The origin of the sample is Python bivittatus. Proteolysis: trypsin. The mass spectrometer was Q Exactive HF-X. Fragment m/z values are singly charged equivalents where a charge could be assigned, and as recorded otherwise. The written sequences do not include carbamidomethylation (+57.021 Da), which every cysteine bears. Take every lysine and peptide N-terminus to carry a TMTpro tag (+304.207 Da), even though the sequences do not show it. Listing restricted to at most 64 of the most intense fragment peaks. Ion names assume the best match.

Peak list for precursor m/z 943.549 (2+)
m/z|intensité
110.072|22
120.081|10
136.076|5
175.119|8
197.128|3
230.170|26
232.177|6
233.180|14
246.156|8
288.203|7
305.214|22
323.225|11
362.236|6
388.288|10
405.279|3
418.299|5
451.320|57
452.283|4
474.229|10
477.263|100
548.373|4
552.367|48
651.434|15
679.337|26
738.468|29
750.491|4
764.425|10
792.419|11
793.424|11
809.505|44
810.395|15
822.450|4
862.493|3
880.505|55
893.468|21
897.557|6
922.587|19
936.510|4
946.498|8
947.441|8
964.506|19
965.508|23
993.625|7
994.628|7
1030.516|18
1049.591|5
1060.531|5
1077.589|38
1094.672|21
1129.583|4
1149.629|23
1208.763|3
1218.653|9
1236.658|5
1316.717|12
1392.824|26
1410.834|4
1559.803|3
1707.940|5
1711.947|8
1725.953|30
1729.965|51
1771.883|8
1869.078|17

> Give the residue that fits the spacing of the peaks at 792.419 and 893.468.
Difference 101.049, in line with threonine (T) (residue mass 101.048).

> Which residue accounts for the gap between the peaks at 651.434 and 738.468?
The gap equals 87.034 and corresponds to serine (S), which has a residue mass of 87.032.

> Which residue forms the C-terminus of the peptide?
Lysine [K].

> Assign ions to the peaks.
305.214 -> whole tag | 362.236 -> b1+ | 451.320 -> y1+ | 477.263 -> b2+ | 552.367 -> y2+ | 651.434 -> y3+ | 679.337 -> b3+ | 738.468 -> y4+ | 764.425 -> a4+ | 792.419 -> b4+ | 793.424 -> b4+ M+1 | 809.505 -> y5+ | 893.468 -> b5+ | 922.587 -> y6+ | 936.510 -> a6+ | 946.498 -> b6-H2O+ | 964.506 -> b6+ | 965.508 -> b6+ M+1 | 993.625 -> y7+ | 994.628 -> y7+ M+1 | 1049.591 -> a7+ | 1077.589 -> b7+ | 1094.672 -> y8+ | 1316.717 -> b10-H2O+

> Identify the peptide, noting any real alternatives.
- GDW(+15.99)ITAIASVTK (90%)

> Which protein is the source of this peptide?
Titin (TTN, A0A9F5I8Y1), residues 18330 to 18341.

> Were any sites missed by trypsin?
None.

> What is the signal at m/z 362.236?
The ion observed at m/z 362.236 is b1+. It represents the first residue (G), charge 1+.